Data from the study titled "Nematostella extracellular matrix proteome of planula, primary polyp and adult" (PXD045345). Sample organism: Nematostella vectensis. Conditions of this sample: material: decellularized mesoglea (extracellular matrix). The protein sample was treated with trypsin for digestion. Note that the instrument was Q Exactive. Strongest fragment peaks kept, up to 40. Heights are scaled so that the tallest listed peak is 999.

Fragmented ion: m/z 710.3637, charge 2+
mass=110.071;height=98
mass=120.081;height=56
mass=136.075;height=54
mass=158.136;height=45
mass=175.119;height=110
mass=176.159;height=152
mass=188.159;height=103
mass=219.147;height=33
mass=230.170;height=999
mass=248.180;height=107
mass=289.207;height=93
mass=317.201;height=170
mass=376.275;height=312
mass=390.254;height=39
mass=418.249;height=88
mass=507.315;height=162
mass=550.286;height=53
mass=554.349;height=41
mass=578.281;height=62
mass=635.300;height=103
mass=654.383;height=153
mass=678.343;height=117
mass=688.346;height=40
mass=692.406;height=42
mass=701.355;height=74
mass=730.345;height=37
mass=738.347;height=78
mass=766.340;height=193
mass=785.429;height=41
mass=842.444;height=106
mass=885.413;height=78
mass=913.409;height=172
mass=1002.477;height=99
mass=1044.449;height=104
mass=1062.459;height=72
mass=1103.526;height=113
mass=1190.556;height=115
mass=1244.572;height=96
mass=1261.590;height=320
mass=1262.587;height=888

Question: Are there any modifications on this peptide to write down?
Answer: Yes. Mods: a TMT 6/10/11-plex tag on the N-terminus, carbamidomethylation on C3 and a TMT 6/10/11-plex tag on K8.

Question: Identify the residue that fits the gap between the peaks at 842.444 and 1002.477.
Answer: Delta = 160.033; match: cysteine (C) with carbamidomethylation (residue mass 160.031).

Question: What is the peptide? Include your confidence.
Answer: {"[+229.1629]-STC[+57.0215]GMFMK[+229.1629]": "firm, 99%"}

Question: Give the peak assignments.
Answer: 376.275 y1 | 507.315 y2 | 654.383 y3 | 785.429 y4 | 842.444 y5 | 1002.477 y6 | 1103.526 y7 | 317.201 b1 | 418.249 b2 | 578.281 b3 | 635.300 b4 | 766.340 b5 | 913.409 b6 | 1044.449 b7 | 289.207 a1 | 390.254 a2 | 550.286 a3 | 738.347 a5 | 885.413 a6 | 701.355 precursor-H2O^2 | 120.081 imm. F | 230.170 tag ion